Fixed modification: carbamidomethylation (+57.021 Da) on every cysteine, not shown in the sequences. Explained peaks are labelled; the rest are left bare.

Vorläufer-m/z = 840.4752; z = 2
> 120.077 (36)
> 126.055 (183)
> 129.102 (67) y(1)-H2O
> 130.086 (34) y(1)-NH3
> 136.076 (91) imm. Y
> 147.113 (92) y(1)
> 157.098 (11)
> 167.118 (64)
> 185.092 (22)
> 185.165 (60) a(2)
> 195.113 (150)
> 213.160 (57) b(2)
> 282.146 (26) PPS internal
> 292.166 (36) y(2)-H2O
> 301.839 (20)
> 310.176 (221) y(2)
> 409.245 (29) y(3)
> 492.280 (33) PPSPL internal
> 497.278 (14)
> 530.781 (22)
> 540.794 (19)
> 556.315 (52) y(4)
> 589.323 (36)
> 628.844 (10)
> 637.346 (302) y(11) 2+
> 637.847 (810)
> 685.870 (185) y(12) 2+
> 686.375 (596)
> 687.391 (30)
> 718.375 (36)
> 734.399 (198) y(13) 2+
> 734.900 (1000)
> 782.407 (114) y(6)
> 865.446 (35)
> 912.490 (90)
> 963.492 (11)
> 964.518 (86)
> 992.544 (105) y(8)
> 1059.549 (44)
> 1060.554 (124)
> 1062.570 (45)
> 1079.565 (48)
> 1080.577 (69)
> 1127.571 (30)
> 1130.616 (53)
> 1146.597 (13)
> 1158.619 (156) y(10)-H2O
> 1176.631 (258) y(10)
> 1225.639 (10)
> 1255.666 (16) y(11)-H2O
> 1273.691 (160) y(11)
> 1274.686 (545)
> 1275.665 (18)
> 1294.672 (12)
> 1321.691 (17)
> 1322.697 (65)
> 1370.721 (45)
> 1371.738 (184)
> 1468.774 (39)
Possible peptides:
  VIPPPPSPLPEFVYK, 0.99
PTMs: none | Theoretical neutral mass: 1678.9334 Da | Intensity explained: 33% | Bond coverage: 10 of 14 | From protein: DUF952 domain protein (SMACR_06556, A0A8S9A011) | Residues: 2-16 | Taxon: Sordaria macrospora | Precursor neutral mass: 1678.936 Da | Order not shown by the fragments: V1-I2, P6-S7, P8-L9, P10-E11

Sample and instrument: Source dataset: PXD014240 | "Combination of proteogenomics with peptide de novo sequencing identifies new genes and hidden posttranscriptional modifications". The sample originates from Sordaria macrospora. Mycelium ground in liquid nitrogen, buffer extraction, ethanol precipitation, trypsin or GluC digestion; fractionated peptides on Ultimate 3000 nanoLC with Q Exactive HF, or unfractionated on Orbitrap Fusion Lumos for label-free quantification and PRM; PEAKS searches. Experimental condition: strain: R19027 (wild type); genotype: wild type; genome: PRJNA391581; material: mycelium; time: 7 days; medium: BMM liquid medium; method: trypsin digestion, pH 8. Digestion protease: trypsin.